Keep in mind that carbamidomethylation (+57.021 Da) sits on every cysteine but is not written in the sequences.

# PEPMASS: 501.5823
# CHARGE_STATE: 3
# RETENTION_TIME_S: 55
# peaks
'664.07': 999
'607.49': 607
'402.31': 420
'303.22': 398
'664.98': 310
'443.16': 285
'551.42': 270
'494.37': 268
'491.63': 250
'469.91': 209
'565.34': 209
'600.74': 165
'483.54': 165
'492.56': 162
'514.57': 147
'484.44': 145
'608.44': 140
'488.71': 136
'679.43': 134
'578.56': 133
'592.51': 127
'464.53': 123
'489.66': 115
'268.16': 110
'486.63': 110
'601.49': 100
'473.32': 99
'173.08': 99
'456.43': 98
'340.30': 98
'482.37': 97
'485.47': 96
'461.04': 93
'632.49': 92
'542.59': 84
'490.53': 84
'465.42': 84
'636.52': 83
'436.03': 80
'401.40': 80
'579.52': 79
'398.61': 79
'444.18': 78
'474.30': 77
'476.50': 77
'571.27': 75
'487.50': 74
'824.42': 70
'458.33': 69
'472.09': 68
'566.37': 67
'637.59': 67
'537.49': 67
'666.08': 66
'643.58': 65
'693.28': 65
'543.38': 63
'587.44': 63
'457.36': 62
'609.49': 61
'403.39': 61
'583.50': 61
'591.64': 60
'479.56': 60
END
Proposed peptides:
  EEHLMALNYVAGR, probability 99%
Modified residues: none; Formula: C65H103N19O20S; Error: -6.4 ppm; Intensity explained: 24%; Cleavages seen: 5 of 12; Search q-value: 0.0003; Residues the ladder does not order: E1-L7, G12-R13
Fragment ions: y3+ (303.22), y4+ (402.31), y5+ (565.34), y6+ (679.43), y6++ (340.30), b7+ (824.42), b8++ (469.91), b9++ (551.42), b10++ (600.74), b11++ (636.52), y4+ M+1 (403.39), y5+ M+1 (566.37)

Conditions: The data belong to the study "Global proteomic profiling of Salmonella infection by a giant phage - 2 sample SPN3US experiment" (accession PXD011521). The study profiles the proteome of Salmonella enterica serovar Typhimurium cells infected with the giant phage SPN3US. It compares them with an uninfected culture at 20 minutes post infection. Each sample's gel lane was cut into six slices that were analysed separately. Protein cleavage by trypsin. Run on LTQ Orbitrap Velos. Fragment tolerance: 0.5 m/z.